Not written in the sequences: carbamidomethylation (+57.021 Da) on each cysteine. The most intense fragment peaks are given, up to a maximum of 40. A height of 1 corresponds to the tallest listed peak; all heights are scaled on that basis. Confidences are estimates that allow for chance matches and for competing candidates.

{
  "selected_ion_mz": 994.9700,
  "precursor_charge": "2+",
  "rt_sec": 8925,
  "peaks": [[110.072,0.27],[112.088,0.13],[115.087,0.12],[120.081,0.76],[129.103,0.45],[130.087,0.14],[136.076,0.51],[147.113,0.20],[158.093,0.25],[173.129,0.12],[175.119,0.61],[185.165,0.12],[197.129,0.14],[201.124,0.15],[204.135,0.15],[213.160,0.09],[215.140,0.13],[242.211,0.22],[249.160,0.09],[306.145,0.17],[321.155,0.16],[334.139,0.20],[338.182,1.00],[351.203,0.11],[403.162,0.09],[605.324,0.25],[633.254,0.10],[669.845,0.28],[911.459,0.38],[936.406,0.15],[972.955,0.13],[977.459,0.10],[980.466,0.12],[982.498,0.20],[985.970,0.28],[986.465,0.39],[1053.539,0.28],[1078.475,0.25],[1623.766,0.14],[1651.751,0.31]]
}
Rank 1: (+42.01)-SGFSTEERAAPFSLEYR [99%]
Chemical formula: C88H129N23O30 | Theoretical neutral mass: 1987.9276 Da | Precursor error: -1.1 ppm | Explained intensity: 73% | Bond coverage: 8 of 16 | Protein: Inorganic pyrophosphatase (PPA1, Q15181) | Location: 2-18 | Organism: Homo sapiens | Measured neutral mass: 1987.925 Da
Marked peaks: 175.119 y1, 338.182 y2, 911.459 y7, 982.498 y8, 1053.539 y9, 605.324 y10++, 669.845 y11++, 334.139 b3, 936.406 b8, 1078.475 b10, 1651.751 b15, 158.093 y1-NH3, 321.155 y2-NH3, 403.162 b4-H2O, 633.254 b6-H2O, 306.145 a3, 1623.766 a15, 985.970 prec-H2O++, 986.465 prec-NH3++, 173.129 internal-SL-CO, 201.124 internal-SL, 112.088 immonium R-NH3, 120.081 immonium F, 136.076 immonium Y

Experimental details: The sample derives from Homo sapiens. Recorded for this sample: material: peripheral blood mononuclear cells; treatment: untreated control; extract: cytoplasmic proteins; method: LC-MS/MS, Q Exactive. Enzymatic digestion was performed using trypsin. Peptide fragmentation: HCD.